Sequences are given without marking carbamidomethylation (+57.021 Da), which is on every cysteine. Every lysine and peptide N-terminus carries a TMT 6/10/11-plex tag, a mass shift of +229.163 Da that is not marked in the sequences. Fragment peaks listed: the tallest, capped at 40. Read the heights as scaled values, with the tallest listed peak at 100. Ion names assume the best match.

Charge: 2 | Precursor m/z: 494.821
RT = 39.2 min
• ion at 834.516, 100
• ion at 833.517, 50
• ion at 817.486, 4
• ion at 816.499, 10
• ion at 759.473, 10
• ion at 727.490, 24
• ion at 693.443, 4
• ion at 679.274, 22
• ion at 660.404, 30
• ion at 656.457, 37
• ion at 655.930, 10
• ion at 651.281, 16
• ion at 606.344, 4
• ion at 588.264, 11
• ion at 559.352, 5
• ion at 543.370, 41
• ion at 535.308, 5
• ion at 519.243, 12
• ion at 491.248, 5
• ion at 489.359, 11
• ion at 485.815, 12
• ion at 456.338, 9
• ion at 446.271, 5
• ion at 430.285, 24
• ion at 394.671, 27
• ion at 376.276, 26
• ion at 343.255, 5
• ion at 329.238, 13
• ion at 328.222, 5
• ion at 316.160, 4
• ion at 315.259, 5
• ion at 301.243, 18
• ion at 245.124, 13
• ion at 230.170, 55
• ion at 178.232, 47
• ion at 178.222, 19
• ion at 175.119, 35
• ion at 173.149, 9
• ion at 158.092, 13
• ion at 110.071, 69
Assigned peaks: y1-NH3 (158.092) | y1 (175.119) | cleaved tag (230.170) | y2-NH3 (245.124) | a1 (301.243) | y3-NH3 (316.160) | TLL internal (328.222) | b1 (329.238) | b2 (430.285) | y4 (446.271) | parent-H2O++ (485.815) | b3 (543.370) | y5 (559.352) | b4 (656.457) | y6 (660.404) | b5 (727.490)
Likeliest peptide: VTLLASR (99%)
Theoretical neutral mass: 987.6280 Da
Cleavages seen: 6 of 6
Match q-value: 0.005
From protein: Bardet-Biedl syndrome 9 (Bbs9, A0A1B0GWY0)
Position in protein: 620-626
Taxon: Rattus norvegicus

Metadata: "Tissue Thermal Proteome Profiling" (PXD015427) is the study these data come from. The sample was obtained from Rattus norvegicus. Enzymatic digestion was performed using trypsin. The measurements used Q Exactive as the mass spectrometer and HCD for fragmentation.